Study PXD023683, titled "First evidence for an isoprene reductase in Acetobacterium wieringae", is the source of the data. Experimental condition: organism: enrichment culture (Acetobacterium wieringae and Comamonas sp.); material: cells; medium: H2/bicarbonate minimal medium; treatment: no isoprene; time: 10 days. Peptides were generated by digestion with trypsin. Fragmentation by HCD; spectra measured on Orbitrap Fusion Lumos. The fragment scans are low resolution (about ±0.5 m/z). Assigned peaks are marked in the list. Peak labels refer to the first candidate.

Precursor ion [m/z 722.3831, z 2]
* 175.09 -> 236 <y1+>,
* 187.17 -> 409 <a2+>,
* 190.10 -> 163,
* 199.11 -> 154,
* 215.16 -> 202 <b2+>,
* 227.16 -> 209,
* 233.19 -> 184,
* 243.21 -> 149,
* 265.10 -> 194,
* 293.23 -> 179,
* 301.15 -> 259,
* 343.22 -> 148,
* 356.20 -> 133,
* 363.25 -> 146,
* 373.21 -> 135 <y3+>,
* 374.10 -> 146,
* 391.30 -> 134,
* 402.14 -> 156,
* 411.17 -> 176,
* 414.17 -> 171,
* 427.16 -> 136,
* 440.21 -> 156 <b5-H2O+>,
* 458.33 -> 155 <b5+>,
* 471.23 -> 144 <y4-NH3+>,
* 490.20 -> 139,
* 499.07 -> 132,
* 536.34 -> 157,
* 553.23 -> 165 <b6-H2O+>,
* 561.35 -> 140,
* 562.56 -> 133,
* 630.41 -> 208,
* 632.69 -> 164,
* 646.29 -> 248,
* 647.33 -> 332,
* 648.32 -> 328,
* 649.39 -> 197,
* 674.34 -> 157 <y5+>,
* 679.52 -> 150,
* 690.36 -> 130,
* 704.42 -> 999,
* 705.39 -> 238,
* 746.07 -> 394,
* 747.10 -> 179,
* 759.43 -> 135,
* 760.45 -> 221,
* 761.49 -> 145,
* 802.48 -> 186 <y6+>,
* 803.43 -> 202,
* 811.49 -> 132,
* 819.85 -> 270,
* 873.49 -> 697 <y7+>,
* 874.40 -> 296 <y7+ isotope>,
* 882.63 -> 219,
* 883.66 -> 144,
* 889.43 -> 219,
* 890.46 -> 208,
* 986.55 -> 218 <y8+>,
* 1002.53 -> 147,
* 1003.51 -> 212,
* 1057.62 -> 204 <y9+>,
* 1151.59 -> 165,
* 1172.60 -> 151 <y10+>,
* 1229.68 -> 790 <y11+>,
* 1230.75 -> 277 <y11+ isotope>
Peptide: TLGDALAQWDVVR
Confidence in the match: 0.99
Mods: none
Monoisotopic mass: 1442.7518 Da
Matched intensity: 32%
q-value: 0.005
Neutral mass: 1442.752 Da